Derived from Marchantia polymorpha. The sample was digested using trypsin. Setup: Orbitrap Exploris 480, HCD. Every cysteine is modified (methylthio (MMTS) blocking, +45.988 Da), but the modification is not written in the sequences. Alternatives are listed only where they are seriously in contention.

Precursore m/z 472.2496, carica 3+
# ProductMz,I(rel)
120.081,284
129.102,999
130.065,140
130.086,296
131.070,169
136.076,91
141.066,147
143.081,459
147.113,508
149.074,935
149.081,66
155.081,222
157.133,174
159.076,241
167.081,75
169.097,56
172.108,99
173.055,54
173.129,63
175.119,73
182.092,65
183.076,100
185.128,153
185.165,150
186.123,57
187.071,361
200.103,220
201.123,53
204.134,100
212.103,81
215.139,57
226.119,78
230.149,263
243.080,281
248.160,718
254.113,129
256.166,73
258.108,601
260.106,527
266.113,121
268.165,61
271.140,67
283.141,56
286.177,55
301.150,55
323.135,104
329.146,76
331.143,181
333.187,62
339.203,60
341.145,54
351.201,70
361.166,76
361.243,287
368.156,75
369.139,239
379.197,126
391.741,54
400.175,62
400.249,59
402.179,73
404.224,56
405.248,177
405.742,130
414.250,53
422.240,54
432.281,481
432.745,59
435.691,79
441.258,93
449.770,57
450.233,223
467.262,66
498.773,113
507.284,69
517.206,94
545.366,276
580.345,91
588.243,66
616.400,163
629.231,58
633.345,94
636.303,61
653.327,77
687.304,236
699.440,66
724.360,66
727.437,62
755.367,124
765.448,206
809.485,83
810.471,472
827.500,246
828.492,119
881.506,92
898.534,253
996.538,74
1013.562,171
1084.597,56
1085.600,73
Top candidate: MQAADAQT(-h2o)ALAITK
Confidence in the match: 90%
Not ruled out: none in contention
Modifications: dehydration on T8 | Molecular formula: C60H103N17O20S | Theoretical neutral mass: 1413.7286 Da | Share of listed intensity explained: 53% | Cleavages seen: 12 of 13 | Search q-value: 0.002 | Source protein: Uncharacterized protein (AXG93_399s1250, A0A176WL04) | Precursor neutral mass: 1413.727 Da
Assignments: [(129.10, "y1-H2O"), (130.09, "y1-NH3"), (147.11, "y1"), (230.15, "y2-H2O"), (243.08, "b2-NH3"), (248.16, "y2"), (256.17, "int ALA"), (258.11, "int AAD"), (260.11, "b2"), (268.17, "int T(-h2o)AL"), (271.14, "int QAA"), (283.14, "int AQT(-h2o)"), (286.18, "int AIT"), (329.15, "int AADA"), (331.14, "b3"), (339.20, "int T(-h2o)ALA"), (361.24, "y3"), (402.18, "b4"), (405.25, "y8-H2O 2+"), (405.74, "y8-NH3 2+"), (414.25, "y8 2+"), (432.28, "y4"), (441.26, "y9-NH3 2+"), (449.77, "y9 2+"), (498.77, "y10-NH3 2+"), (507.28, "y10 2+"), (517.21, "b5"), (545.37, "y5"), (588.24, "b6"), (616.40, "y6"), (633.35, "y13-H2O 2+"), (699.44, "y7"), (809.49, "y8-H2O"), (810.47, "y8-NH3"), (827.50, "y8"), (881.51, "y9-NH3"), (898.53, "y9"), (996.54, "y10-NH3"), (1013.56, "y10"), (1084.60, "y11"), (1085.60, "y11 iso1")]